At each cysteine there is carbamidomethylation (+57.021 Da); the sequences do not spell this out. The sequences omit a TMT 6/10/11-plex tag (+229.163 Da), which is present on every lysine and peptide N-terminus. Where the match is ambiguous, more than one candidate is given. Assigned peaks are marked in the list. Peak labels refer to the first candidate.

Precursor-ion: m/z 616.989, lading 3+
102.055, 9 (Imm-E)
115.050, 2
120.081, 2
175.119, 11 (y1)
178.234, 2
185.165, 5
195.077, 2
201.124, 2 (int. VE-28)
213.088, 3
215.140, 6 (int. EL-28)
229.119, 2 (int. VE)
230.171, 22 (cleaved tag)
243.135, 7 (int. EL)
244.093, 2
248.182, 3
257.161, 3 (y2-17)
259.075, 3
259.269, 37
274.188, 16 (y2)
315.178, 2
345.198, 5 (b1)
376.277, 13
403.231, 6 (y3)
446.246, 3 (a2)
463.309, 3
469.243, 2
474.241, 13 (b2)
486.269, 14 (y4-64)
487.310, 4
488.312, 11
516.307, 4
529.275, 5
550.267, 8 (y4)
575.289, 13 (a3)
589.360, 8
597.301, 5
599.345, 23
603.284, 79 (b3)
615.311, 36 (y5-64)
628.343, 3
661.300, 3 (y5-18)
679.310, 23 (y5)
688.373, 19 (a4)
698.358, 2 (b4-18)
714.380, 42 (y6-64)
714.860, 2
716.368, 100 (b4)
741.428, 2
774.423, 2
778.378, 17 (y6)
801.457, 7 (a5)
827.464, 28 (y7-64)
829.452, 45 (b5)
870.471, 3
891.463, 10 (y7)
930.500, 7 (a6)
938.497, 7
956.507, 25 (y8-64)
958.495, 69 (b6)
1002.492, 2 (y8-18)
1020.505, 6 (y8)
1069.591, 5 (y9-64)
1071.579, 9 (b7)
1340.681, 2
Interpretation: DEELLELVEM[+15.9949]EVR (confidence 99%)
Chemical formula: C76[13C]4H134N17[15N]O29S; Monoisotopic mass: 1847.9389 Da; Matched intensity: 81%; Backbone bonds with an ion: 12 of 12; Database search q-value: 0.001; Order taken from the database: none

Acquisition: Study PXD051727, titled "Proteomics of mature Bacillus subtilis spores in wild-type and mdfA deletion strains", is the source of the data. The sample was prepared from Bacillus subtilis PY79. The sample: strain: PY79; material: mature spores; extract: high pH reversed-phase peptide fraction; fraction: 1. Proteins were proteolysed with trypsin. The mass spectrometer was Orbitrap Fusion.